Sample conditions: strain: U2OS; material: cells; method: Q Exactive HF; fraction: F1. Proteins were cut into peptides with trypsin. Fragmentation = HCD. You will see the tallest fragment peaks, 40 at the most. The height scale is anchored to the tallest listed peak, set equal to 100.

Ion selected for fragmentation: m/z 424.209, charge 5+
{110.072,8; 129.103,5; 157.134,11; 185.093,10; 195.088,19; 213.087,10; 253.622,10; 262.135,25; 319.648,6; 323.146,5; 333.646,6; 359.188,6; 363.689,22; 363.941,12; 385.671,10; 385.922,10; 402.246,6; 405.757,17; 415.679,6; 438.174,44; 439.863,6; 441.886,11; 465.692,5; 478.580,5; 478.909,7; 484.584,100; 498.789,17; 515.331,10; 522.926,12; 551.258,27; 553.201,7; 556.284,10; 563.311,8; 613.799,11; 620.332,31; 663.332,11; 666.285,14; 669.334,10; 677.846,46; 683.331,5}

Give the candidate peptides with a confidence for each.
GHQDLDPDNEGELRHTRK
Match probability: 0.99

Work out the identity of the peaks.
110.072 [imm H] | 129.103 [y1-H2O] | 185.093 [int(DP-CO)] | 195.088 [b2] | 213.087 [int(DP)] | 323.146 [b3] | 333.646 [b6^2] | 405.757 [y6^2] | 438.174 [b4] | 484.584 [y12^3] | 498.789 [y8^2] | 522.926 [y13^3] | 551.258 [b5] | 563.311 [y9^2] | 620.332 [y10^2] | 666.285 [b6] | 669.334 [y11-NH3^2] | 677.846 [y11^2]

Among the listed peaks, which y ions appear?
y6, y8, y9, y10, y11, y12 and y13.